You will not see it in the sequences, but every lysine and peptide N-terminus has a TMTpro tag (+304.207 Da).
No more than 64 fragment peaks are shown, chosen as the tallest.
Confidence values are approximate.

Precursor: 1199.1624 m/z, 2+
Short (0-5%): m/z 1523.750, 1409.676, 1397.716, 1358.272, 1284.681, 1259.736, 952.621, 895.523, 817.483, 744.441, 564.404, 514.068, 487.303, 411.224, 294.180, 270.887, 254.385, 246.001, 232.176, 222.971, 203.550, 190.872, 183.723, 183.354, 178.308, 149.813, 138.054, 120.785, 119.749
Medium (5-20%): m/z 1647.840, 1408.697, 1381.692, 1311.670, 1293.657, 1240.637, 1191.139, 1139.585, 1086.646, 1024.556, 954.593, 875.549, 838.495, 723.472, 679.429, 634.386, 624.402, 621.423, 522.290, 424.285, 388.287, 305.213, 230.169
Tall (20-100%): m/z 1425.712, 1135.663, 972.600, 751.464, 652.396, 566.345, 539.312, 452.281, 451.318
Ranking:
1. FSLVSGEDTANPPVIDK (confidence 0.99)
Elemental formula: C95[13C]14H175N21[15N]4O34 | Calculated monoisotopic mass: 2396.3084 Da | Mass error: +0.8 ppm | Intensity explained: 77% | Protein match: Intermembrane lipid transfer protein VPS13C (Vps13c, Q8BX70) | Residues: 1273-1289 | Neutral mass: 2396.310 Da
Peak annotations: 294.18 -> int(PPV) | 305.21 -> intact tag | 424.29 -> a1 | 451.32 -> y1 | 452.28 -> b1 | 522.29 -> int(PPVID) | 539.31 -> b2 | 566.35 -> y2 | 624.40 -> a3 | 634.39 -> b3-H2O | 652.40 -> b3 | 679.43 -> y3 | 723.47 -> a4 | 751.46 -> b4 | 838.50 -> b5 | 875.55 -> y5 | 895.52 -> b6 | 954.59 -> y6-H2O | 972.60 -> y6 | 1024.56 -> b7 | 1086.65 -> y7 | 1139.59 -> b8 | 1240.64 -> b9 | 1293.66 -> b10-H2O | 1311.67 -> b10 | 1397.72 -> a11 | 1408.70 -> b11-NH3 | 1425.71 -> b11

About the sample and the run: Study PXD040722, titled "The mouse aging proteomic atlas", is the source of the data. Taxonomy: Mus musculus. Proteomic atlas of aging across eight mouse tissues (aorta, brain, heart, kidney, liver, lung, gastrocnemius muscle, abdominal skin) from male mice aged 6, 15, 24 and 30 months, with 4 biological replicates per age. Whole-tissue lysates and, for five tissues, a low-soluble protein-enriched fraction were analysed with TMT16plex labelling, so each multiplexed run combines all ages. Recorded for this sample: strain: C57BL/6J; genotype: wild type; mixed in run: ages 6, 15, 24 and 30 months. Cleaved with trypsin. These spectra were measured on Orbitrap Fusion Lumos.